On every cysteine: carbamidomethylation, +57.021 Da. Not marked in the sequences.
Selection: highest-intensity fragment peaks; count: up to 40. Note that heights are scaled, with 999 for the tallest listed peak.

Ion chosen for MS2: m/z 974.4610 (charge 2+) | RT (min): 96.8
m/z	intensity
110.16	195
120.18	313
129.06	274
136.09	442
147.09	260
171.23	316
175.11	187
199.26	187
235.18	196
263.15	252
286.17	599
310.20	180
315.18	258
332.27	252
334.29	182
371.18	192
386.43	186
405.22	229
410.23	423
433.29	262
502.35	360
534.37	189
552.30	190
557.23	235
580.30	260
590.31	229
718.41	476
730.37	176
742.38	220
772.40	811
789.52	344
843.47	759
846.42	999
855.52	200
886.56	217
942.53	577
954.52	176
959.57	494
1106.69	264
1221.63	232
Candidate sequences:
1. VADFFM[+15.9949]DFLGASEGLNAK 99%
Calculated mass: 1946.9084 Da | Error: -0.5 ppm | Backbone bonds with an ion: 13 of 17 | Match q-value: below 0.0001 | Observed mass: 1946.907 Da
Fragment assignments:
110.16	195	n/a
120.18	313	imm(F)
129.06	274	y1-H2O
136.09	442	n/a
147.09	260	y1
171.23	316	b2
175.11	187	n/a
199.26	187	n/a
235.18	196	n/a
263.15	252	n/a
286.17	599	b3
310.20	180	n/a
315.18	258	y3-NH3
332.27	252	y3
334.29	182	n/a
371.18	192	n/a
386.43	186	n/a
405.22	229	a4
410.23	423	n/a
433.29	262	b4
502.35	360	y5
534.37	189	n/a
552.30	190	a5
557.23	235	n/a
580.30	260	b5
590.31	229	n/a
718.41	476	y7
730.37	176	n/a
742.38	220	n/a
772.40	811	y8-NH3
789.52	344	y8
843.47	759	n/a
846.42	999	y9
855.52	200	n/a
886.56	217	n/a
942.53	577	y10-NH3
954.52	176	n/a
959.57	494	y10
1106.69	264	y11
1221.63	232	y12

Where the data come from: Sample from Salmonella phage SPN3US. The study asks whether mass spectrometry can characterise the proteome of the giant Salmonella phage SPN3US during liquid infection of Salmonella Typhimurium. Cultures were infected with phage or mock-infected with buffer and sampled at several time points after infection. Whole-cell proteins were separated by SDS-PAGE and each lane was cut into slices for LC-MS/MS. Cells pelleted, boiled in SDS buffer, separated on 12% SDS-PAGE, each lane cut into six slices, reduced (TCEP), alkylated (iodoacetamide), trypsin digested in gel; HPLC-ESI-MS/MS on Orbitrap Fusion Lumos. Sample details: material: cells; medium: M9CA medium with glucose. The peptides result from digestion with trypsin. Instrument: Orbitrap Fusion Lumos. The fragment scans are low resolution (about ±0.5 m/z).